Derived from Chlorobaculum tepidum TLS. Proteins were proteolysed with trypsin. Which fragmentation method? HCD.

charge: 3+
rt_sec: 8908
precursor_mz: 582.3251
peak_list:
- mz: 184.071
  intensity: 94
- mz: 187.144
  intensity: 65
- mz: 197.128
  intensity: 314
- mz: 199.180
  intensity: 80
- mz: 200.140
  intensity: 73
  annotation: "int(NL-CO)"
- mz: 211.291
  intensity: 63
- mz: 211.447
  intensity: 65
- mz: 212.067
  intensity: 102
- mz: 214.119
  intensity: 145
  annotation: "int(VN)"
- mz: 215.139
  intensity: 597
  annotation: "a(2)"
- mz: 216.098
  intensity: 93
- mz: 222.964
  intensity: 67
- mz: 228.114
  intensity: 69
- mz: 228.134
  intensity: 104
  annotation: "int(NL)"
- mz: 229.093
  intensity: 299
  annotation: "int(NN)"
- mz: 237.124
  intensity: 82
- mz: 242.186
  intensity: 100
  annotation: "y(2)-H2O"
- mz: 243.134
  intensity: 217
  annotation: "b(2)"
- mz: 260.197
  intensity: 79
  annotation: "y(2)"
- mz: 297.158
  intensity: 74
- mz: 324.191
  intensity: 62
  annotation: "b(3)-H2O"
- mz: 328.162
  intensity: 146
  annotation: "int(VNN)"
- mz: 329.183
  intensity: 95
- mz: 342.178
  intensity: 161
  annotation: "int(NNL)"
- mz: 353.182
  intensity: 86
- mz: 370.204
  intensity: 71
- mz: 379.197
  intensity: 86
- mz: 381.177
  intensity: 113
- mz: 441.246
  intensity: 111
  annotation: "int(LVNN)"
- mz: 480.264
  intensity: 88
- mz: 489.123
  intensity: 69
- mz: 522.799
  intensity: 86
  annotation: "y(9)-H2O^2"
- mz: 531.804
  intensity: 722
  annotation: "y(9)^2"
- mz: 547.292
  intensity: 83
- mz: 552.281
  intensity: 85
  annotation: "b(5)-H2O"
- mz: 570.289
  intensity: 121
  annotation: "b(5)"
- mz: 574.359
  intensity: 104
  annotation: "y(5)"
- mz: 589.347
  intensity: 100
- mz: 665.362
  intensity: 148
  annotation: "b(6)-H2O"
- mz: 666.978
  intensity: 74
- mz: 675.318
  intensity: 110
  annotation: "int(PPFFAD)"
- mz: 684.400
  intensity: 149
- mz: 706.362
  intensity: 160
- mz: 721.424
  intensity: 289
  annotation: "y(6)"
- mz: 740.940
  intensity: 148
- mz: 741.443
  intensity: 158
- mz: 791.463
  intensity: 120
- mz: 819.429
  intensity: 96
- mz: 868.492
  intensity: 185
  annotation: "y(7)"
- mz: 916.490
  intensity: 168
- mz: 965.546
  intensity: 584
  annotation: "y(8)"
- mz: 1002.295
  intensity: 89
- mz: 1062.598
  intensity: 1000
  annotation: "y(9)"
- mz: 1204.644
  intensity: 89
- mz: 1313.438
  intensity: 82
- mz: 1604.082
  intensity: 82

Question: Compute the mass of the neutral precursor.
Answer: With 1.00728 as the proton mass, (m/z − 1.00728) × 3 = 1743.953 Da.

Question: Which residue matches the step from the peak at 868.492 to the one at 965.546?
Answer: The residue mass of proline (P) is 97.053, which matches the gap of 97.054.

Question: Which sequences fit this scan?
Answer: ELVNNLPPFFADKIK
Certainty: 99%

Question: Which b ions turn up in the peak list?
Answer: b2 and b5.

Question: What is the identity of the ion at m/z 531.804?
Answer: The identity of the m/z 531.804 peak is y(9)^2: the last 9 residues (PPFFADKIK), charge 2+.

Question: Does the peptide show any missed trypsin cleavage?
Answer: Yes: after K13 (1 in all).